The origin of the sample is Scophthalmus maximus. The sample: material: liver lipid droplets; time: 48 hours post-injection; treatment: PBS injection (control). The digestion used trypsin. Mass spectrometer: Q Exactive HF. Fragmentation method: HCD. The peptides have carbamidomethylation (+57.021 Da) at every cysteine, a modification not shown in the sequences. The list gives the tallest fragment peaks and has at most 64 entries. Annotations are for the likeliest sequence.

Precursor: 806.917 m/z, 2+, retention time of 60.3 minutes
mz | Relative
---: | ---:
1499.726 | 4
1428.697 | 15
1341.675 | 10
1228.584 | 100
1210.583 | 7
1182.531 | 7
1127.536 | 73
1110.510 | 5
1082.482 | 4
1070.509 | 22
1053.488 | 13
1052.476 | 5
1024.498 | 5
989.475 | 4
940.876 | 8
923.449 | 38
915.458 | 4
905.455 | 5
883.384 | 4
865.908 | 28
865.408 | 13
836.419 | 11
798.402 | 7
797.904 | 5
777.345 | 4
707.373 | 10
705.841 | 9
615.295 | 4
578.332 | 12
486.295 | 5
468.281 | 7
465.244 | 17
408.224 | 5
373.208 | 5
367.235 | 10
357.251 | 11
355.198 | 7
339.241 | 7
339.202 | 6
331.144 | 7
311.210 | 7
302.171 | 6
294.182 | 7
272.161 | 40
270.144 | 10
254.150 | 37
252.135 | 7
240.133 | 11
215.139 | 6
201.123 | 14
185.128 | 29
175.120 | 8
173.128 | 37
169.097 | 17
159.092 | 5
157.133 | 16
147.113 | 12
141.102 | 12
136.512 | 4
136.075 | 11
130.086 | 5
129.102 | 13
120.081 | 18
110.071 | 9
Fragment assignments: 147.11 (y1) | 294.18 (y2) | 408.22 (y3) | 465.24 (y4) | 578.33 (y5) | 707.37 (y6) | 836.42 (y7) | 923.45 (y8) | 1070.51 (y9) | 1127.54 (y10) | 1228.58 (y11) | 1341.68 (y12) | 1428.70 (y13) | 1499.73 (y14) | 185.13 (b2) | 272.16 (b3) | 486.30 (b5) | 129.10 (y1-H2O) | 130.09 (y1-NH3) | 1053.49 (y9-NH3) | 1110.51 (y10-NH3) | 1210.58 (y11-H2O) | 254.15 (b3-H2O) | 367.24 (b4-H2O) | 468.28 (b5-H2O) | 157.13 (a2) | 797.90 (p-H2O 2+) | 798.40 (p-NH3 2+) | 173.13 (int SI-CO) | 201.12 (int SI) | 215.14 (int IT) | 302.17 (int SIT) | 373.21 (int ASIT) | 120.08 (imm. F)
Call: LASITGFSEELGNFK
Confidence in the match: 99%
Modified residues: none
Calculated mass: 1611.8144 Da
Cleavages seen: 14 of 14
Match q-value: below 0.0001
Measured neutral mass: 1611.819 Da
Stretches of unproven order: none